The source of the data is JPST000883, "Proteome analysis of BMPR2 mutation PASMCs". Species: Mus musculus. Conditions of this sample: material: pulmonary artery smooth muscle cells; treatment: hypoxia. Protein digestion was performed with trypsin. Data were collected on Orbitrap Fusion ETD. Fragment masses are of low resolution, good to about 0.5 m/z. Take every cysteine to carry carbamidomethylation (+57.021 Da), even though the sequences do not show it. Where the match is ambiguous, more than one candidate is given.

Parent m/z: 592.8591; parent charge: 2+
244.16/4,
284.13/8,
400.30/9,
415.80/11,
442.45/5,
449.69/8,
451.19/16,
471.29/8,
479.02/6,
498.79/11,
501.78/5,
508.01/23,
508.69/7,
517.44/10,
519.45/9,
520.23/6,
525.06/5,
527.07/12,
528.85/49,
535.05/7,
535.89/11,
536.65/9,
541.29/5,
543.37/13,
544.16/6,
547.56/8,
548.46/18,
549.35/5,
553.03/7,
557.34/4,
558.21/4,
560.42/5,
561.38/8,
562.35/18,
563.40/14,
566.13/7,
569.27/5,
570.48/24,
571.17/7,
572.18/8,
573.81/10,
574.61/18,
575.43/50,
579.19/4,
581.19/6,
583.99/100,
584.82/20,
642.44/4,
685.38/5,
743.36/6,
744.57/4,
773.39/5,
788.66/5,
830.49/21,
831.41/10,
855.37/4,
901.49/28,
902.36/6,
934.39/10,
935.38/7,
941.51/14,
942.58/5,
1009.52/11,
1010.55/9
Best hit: VAIASTNKRPK
Confidence: 99%
Monoisotopic mass: 1183.7037 Da | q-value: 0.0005 | Taxon: Mus musculus | Observed mass: 1183.704 Da | Order not shown by the fragments: V1-A2, N7-K8, P10-K11
Assigned peaks: {"244.16": "y2 +PK", "400.30": "y3 +R", "642.44": "y5 +NK", "743.36": "y6 +T", "830.49": "y7 +S", "415.80": "y7 2+", "901.49": "y8 +A", "451.19": "y8 2+", "508.01": "y9 2+ +I", "284.13": "b3 +VAI", "941.51": "b9", "471.29": "b9 2+", "543.37": "b6 or y10 2+", "583.99": "precursor-H2O 2+", "831.41": "y7 isotope", "902.36": "y8 isotope", "942.58": "b9 isotope"}